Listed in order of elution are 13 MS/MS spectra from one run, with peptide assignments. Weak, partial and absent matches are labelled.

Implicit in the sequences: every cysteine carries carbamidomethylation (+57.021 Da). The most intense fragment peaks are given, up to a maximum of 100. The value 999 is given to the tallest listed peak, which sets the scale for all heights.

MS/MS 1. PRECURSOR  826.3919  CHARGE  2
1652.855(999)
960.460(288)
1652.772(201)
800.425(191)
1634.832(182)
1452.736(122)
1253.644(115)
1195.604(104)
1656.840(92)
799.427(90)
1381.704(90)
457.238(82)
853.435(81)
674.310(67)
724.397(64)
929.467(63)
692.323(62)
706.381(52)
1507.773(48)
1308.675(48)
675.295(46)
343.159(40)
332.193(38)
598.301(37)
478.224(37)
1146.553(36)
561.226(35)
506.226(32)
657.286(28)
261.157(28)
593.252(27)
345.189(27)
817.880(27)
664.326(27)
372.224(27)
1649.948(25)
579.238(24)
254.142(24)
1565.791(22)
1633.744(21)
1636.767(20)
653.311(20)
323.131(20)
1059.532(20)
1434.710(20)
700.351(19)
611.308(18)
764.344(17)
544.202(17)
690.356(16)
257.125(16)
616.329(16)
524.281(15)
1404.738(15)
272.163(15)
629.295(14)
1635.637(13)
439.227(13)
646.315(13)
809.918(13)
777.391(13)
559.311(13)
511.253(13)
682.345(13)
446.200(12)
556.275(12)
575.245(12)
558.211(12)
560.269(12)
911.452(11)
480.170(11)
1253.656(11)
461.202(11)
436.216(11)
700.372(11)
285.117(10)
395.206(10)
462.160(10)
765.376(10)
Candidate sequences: {"IDNYSVPVDSTEGQK": "90%"}
Formula: C70H110N18O28
Mass error: -2.7 ppm
Species: Akkermansia muciniphila
Ion assignments: 960.46 y9 | 674.31 b6-H2O | 692.32 b6 | 675.30 b6-NH3 | 343.16 b3 | 332.19 y3 | 478.22 a4 | 1146.55 y11 | 506.23 b4 | 593.25 b5 | 817.88 p-NH3++ | 664.33 a6 | 1059.53 y10 | 764.34 y7 | 646.32 y12-H2O++ | 575.25 b5-H2O

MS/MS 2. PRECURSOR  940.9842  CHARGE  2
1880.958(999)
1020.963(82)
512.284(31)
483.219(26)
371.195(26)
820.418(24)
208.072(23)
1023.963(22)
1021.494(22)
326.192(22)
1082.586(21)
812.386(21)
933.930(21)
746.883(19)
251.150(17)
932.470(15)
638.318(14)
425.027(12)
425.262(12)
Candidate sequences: {"EIQQHYQSELISHIR": "90%"}
Formula: C82H129N25O26
Mass error: -0.1 ppm
Species: Akkermansia muciniphila
Ion assignments: 1880.96 p | 512.28 y4 | 371.20 b3 | 1082.59 y9 | 746.88 y12-H2O++ | 932.47 p-NH3++ | 425.26 y3

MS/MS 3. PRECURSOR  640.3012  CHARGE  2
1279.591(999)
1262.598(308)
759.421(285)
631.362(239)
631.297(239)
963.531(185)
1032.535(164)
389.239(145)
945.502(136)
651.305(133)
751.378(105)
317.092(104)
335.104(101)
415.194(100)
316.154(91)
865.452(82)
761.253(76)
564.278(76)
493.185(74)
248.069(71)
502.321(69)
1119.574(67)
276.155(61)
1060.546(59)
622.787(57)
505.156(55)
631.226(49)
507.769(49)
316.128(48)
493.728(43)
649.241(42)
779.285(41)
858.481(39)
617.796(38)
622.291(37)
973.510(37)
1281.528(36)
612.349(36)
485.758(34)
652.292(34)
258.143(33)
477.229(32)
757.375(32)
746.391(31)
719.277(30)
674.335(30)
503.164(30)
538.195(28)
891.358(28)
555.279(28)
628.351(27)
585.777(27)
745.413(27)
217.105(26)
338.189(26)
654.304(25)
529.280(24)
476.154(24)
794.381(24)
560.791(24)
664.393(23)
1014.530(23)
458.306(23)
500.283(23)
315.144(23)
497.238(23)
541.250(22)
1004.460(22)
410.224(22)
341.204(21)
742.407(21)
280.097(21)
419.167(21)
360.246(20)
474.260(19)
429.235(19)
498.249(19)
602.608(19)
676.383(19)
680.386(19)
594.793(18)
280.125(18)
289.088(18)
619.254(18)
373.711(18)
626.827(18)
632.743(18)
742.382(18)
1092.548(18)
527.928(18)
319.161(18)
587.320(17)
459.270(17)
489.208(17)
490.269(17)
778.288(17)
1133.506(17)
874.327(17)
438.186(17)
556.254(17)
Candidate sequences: {"CSSWQELLEK": "99%"}
Formula: C55H86N14O19S
Mass error: -2.8 ppm
Species: Akkermansia muciniphila
Ion assignments: 1279.59 p | 759.42 y6 | 631.36 y5 | 631.30 p-H2O++ | 1032.54 y8 | 389.24 y3 | 945.50 y7 | 317.09 b3-H2O | 335.10 b3 | 761.25 b6-NH3 | 248.07 b2 | 502.32 y4 | 1119.57 y9 | 276.16 y2 | 631.23 b5-H2O | 507.77 y8-H2O++ | 649.24 b5 | 258.14 y2-H2O | 503.16 b4-H2O | 891.36 b7 | 1014.53 y8-H2O | 1004.46 b8 | 742.41 y6-NH3 | 489.21 int(SSWQ) | 778.29 b6 | 1133.51 b9 | 874.33 b7-NH3

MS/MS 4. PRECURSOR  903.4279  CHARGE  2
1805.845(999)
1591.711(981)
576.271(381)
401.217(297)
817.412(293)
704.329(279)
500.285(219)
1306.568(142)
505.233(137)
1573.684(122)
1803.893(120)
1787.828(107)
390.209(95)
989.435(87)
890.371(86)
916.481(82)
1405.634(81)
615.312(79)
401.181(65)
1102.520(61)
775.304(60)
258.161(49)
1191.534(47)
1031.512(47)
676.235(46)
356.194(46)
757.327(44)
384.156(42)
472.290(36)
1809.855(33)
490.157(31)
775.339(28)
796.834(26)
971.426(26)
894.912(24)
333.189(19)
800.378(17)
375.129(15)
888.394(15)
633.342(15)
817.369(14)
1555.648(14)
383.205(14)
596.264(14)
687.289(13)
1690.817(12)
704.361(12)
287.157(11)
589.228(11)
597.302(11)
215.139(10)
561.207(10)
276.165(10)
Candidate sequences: {"TIWVDCDVLQADGGTR": "99%"}
Formula: C76H120N22O27S
Mass error: -0.1 ppm
Species: Akkermansia muciniphila
Ion assignments: 1805.85 p | 1591.71 y14 | 576.27 y6 | 401.22 b3 | 817.41 y8 | 704.33 y7 | 500.29 b4 | 1306.57 y12 | 505.23 y5 | 1573.68 y14-H2O | 390.21 y4 | 989.44 b8 | 890.37 b7 | 916.48 y9 | 1405.63 y13 | 615.31 b5 | 401.18 int(WVD) | 1102.52 b9 | 1191.53 y11 | 1031.51 y10 | 757.33 b6-H2O | 472.29 a4 | 490.16 int(VDCD) | 775.34 b6 | 971.43 b8-H2O | 894.91 p-NH3++ | 333.19 y3 | 800.38 y8-NH3 | 375.13 int(VDC) | 383.21 b3-H2O | 597.30 b5-H2O | 215.14 b2 | 561.21 int(WVDC) | 276.17 y2

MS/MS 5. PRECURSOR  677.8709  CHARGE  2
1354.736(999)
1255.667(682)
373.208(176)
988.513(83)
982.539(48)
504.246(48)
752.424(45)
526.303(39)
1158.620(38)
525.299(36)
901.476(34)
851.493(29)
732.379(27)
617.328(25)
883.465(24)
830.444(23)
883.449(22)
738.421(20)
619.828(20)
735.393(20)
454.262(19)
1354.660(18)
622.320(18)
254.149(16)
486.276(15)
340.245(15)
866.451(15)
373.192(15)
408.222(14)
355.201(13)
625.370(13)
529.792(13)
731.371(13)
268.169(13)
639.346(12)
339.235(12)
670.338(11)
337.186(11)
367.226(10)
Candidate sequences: {"VPGISAVNLMPEK": "99%"}
Formula: C60H103N15O18S
Mass error: -4.0 ppm
Species: Akkermansia muciniphila
Ion assignments: 1354.74 p | 1255.67 y12 | 373.21 y3 | 988.51 y9 | 982.54 b10 | 504.25 y4 | 1158.62 y11 | 525.30 b6 | 901.48 y8 | 851.49 b9 | 617.33 y5 | 883.47 y8-H2O | 830.44 y7 | 738.42 b8 | 619.83 y12-NH3++ | 454.26 b5 | 254.15 b3 | 355.20 y3-H2O | 731.37 y6 | 339.24 a4 | 367.23 b4

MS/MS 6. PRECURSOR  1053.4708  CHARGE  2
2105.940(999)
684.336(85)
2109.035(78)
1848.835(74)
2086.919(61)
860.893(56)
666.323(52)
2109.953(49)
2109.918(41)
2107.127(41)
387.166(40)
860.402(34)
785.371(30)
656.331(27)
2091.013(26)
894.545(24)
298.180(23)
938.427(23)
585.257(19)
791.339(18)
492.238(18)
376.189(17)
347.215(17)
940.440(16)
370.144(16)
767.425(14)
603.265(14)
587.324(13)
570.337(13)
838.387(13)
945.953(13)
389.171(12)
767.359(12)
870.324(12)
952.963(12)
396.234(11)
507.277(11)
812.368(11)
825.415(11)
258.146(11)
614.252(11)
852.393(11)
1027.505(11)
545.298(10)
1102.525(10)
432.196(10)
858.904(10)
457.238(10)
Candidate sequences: {"WAEPTVTYGYFDEEATAR": "90%"}
Formula: C96H132N22O32
Mass error: -5.1 ppm
Species: Akkermansia muciniphila
Ion assignments: 2105.94 p | 684.34 b6 | 1848.84 y16 | 666.32 b6-H2O | 387.17 b3 | 860.40 y15++ | 785.37 b7 | 938.43 y8 | 585.26 b5 | 791.34 y7 | 767.36 b7-H2O

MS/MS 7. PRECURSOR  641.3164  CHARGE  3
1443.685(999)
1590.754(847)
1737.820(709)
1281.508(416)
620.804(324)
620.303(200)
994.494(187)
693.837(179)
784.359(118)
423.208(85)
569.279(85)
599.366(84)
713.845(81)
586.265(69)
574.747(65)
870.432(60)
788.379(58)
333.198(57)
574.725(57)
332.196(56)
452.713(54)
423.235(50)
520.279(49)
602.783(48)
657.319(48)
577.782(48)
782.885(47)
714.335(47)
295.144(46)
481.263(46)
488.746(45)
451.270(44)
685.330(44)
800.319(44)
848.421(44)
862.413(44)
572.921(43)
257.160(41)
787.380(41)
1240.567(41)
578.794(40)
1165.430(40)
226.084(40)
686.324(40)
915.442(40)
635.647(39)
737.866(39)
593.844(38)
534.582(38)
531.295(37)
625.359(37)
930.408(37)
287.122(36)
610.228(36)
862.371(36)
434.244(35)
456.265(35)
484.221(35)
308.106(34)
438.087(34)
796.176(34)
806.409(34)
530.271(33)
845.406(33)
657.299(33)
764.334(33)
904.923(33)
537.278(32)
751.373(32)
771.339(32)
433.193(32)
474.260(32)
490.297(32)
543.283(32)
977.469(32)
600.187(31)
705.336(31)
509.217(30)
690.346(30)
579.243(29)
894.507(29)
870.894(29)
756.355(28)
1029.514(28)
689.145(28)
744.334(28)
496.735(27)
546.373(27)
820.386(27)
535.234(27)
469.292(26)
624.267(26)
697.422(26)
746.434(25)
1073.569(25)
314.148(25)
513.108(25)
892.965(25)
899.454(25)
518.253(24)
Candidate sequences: {"AIFFGFSGTPIHEENQK": "99%"}
Formula: C89H128N22O26
Mass error: -5.0 ppm
Species: Akkermansia muciniphila
Ion assignments: 1443.69 y13 | 1590.75 y14 | 1737.82 y15 | 620.30 y11++ | 994.49 y8 | 693.84 y12++ | 784.36 y6 | 332.20 b3 | 295.14 int(FF) | 488.75 y8-H2O++ | 257.16 y2-H2O | 635.65 p-NH3+++ | 977.47 y8-NH3 | 518.25 y4

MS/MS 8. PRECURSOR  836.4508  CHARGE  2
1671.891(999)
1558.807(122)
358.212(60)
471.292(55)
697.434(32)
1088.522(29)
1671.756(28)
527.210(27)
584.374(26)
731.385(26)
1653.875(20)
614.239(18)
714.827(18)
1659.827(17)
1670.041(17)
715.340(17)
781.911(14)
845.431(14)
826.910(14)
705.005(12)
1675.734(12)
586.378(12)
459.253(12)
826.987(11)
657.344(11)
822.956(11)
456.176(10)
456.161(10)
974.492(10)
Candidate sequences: {"IPFIIDQNEELVNK": "90%"}
Formula: C76H122N18O24
Mass error: -0.5 ppm
Species: Akkermansia muciniphila
Ion assignments: 1671.89 p | 1558.81 y13 | 358.21 b3 | 471.29 b4 | 1088.52 y9 | 584.37 b5 | 731.39 y6 | 845.43 y7

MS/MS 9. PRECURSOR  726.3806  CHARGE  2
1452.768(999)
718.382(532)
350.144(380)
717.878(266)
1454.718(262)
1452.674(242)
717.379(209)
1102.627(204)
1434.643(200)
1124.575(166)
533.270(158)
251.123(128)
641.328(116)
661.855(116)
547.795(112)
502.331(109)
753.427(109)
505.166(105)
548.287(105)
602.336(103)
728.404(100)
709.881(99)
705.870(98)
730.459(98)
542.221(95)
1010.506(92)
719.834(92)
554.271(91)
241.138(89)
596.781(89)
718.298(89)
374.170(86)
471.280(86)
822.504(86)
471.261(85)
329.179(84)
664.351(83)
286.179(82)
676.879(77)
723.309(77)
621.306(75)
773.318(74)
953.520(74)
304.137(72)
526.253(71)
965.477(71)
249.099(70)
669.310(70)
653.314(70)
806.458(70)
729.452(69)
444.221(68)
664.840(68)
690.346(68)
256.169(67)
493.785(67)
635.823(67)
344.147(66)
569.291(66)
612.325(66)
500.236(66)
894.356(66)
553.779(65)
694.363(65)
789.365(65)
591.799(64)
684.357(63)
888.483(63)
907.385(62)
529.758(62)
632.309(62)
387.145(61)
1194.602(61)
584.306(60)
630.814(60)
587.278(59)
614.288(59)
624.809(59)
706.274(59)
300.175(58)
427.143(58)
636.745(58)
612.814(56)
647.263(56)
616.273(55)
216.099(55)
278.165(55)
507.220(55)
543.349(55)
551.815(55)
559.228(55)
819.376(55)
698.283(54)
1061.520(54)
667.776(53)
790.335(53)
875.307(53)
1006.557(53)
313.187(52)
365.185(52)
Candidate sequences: {"[-17.0265]-QHTPEFNILITR": "90%"}
Formula: C66H102N18O19
Mass error: -7.0 ppm
Species: Akkermansia muciniphila
Ion assignments: 350.14 b3 | 717.88 p-NH3++ | 717.38 p-H2O++ | 1102.63 y9 | 661.86 y11-H2O++ | 502.33 y4 | 602.34 y10++ | 723.31 b6 | 249.10 b2 | 729.45 y6 | 630.81 b11-NH3++ | 706.27 b6-NH3 | 551.82 y9++

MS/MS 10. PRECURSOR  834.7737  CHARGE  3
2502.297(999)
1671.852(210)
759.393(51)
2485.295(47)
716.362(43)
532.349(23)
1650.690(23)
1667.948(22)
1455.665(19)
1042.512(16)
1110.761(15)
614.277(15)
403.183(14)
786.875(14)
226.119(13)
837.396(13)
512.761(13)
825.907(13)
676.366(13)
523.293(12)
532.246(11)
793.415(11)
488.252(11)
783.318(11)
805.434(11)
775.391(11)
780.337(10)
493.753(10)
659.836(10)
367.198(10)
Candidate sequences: {"KLADTFQTELTVLGHSDDTGILK": "60%"}
Ion assignments: 2502.30 p | 1042.51 y10 | 512.76 y10-H2O++ | 676.37 b6

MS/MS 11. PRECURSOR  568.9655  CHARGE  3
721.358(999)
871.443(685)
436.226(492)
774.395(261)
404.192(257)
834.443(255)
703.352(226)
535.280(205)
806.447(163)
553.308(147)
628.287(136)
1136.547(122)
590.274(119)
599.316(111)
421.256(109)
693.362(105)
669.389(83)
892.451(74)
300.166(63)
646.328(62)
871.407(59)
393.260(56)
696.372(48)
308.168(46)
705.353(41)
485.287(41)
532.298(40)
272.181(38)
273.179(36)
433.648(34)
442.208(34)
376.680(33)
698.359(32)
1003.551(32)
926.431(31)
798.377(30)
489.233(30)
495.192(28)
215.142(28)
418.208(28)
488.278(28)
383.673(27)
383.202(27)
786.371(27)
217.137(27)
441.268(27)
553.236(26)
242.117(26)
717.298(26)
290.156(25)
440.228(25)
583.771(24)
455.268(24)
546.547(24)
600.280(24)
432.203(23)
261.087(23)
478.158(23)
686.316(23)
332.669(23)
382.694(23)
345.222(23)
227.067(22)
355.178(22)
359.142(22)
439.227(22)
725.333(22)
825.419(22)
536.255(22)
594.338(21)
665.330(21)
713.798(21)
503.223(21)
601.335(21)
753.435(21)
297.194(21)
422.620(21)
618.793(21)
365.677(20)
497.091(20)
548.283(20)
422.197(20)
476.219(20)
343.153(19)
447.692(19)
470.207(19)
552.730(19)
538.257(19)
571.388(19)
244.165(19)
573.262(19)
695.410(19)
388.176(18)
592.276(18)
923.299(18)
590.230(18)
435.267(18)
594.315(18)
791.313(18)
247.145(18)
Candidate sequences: {"HGLIDQGLPALWCPK": "99%"}
Formula: C78H121N21O20S
Mass error: -4.1 ppm
Species: Akkermansia muciniphila
Ion assignments: 721.36 b7 | 871.44 y7 | 436.23 y7++ | 774.40 y6 | 404.19 y3 | 834.44 b8 | 703.35 y5 | 806.45 a8 | 628.29 int(PALWC) | 590.27 y4 | 421.26 b4 | 693.36 a7 | 300.17 int(LW) | 646.33 b6-H2O | 393.26 a4 | 308.17 b3 | 290.16 b3-H2O | 686.32 y5-NH3 | 332.67 b6++ | 244.17 y2

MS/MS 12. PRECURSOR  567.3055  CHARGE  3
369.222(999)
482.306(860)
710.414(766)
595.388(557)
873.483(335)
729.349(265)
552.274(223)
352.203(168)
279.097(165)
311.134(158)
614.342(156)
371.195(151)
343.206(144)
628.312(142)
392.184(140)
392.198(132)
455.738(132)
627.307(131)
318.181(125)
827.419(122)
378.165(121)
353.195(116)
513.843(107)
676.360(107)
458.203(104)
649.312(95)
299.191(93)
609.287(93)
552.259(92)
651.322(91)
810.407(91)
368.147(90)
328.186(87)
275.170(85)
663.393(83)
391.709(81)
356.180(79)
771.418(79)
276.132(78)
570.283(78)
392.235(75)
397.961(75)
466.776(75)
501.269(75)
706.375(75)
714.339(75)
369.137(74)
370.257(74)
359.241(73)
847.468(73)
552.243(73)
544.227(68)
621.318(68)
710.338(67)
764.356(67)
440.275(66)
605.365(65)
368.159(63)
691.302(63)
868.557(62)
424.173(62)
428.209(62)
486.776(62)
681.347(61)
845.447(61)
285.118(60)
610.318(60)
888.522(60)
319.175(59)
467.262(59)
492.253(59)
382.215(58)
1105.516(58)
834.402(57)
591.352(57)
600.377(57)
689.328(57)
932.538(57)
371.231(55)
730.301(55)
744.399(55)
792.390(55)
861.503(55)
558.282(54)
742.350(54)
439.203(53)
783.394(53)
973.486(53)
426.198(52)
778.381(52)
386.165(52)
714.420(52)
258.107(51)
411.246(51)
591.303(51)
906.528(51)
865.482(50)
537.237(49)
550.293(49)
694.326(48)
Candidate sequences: {"EAQGAIGTVYDLLPPR": "99%"}
Formula: C76H122N20O24
Mass error: +0.3 ppm
Species: Akkermansia muciniphila
Ion assignments: 369.22 y3 | 482.31 y4 | 710.41 y6 | 595.39 y5 | 873.48 y7 | 552.27 b6-H2O | 279.10 int(YD) | 311.13 b3-H2O | 627.31 b7 | 827.42 b9 | 378.17 int(VYD) | 570.28 b6 | 369.14 b4-NH3 | 710.34 b8-H2O | 368.16 b4-H2O | 486.78 y8++ | 1105.52 b11 | 386.17 b4

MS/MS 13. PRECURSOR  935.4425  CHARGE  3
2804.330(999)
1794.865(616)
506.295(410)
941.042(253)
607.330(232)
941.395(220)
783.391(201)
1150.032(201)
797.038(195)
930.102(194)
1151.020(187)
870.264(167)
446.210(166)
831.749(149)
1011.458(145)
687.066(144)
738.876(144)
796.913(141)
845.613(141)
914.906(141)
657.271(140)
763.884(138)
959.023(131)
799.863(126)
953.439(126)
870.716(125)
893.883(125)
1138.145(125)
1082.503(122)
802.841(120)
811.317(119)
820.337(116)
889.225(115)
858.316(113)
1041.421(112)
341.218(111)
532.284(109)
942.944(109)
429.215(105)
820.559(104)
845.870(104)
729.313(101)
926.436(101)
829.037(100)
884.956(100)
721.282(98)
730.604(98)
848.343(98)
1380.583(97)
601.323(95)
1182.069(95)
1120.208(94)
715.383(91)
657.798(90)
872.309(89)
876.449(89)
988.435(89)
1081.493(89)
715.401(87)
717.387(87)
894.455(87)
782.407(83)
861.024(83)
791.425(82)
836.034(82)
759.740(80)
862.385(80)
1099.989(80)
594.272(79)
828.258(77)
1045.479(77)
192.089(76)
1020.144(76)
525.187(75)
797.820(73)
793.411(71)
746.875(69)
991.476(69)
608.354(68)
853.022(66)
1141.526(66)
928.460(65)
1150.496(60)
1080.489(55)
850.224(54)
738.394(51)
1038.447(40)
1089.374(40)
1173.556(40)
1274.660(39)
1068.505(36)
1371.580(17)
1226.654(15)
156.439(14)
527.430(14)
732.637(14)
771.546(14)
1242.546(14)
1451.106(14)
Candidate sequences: {"SMQVLRPLFEFSGACAGCGETPYVK": "90%"}
Formula: C123H190N32O37S3
Mass error: -2.7 ppm
Species: Akkermansia muciniphila
Ion assignments: 2804.33 p | 1794.87 b16 | 506.30 y4 | 1150.03 b21++ | 446.21 b4 | 953.44 y8 | 341.22 int(QVL) | 926.44 b17++ | 601.32 b10++ | 715.38 b6 | 988.44 y18-NH3++ | 1081.49 y10 | 782.41 b14++ | 1045.48 y19++ | 793.41 y7 | 746.88 b13++ | 1141.53 b21-NH3++

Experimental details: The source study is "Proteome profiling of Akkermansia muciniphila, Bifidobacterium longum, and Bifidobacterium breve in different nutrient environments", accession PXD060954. The sample is from Akkermansia muciniphila ATCC BAA-835. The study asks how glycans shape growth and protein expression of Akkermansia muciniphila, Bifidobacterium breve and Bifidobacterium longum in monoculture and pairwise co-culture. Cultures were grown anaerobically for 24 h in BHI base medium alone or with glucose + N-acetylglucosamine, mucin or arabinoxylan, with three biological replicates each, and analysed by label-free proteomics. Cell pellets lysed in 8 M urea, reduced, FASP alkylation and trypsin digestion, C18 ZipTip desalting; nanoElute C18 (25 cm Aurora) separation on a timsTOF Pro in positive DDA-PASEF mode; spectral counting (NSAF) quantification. Recorded for this sample: strain: ATCC BAA-835; treatment: monoculture; medium: BHI base medium; material: cell pellet; time: 24 h. The enzyme used for digestion was trypsin. Which instrument? timsTOF Pro.